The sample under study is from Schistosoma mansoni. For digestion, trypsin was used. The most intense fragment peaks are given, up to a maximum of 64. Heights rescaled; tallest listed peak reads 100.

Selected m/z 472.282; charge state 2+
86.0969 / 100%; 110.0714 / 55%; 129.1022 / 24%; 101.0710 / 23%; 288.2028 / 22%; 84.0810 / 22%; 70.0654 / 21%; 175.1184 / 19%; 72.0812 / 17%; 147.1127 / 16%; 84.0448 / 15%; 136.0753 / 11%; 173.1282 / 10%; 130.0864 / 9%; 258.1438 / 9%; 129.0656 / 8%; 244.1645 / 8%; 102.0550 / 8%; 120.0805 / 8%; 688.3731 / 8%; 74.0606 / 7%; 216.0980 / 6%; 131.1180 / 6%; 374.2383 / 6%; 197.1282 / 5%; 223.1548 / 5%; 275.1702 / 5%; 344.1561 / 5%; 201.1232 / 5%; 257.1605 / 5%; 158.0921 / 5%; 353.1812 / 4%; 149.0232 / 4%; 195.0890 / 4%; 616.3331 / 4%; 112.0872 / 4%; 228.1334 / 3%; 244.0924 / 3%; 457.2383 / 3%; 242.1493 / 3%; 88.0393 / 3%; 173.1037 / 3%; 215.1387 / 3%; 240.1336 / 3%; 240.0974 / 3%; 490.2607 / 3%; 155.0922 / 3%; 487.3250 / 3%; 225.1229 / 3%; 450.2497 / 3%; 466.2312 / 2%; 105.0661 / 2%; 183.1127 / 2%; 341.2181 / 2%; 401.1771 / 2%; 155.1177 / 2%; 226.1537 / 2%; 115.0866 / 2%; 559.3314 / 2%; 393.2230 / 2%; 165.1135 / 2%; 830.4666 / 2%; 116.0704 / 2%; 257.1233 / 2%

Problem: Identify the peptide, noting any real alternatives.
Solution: LSQQLVQK, very strong, 99%

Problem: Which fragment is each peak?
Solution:
* 72.0812 = immonium V
* 84.0448 = immonium Q-NH3
* 84.0810 = immonium K-NH3
* 86.0969 = immonium L/I
* 101.0710 = immonium Q
* 129.1022 = y1-H2O+
* 130.0864 = y1-NH3+
* 147.1127 = y1+
* 173.1282 = a2+
* 183.1127 = b2-H2O+
* 201.1232 = b2+
* 244.1645 = y4++
* 257.1605 = y2-H2O+
* 258.1438 = y2-NH3+
* 275.1702 = y2+
* 341.2181 = internal QLV
* 344.1561 = internal SQQ
* 374.2383 = y3+
* 457.2383 = b4+
* 487.3250 = y4+
* 830.4666 = y7+

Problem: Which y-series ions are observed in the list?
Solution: y1, y2, y3, y4 and y7.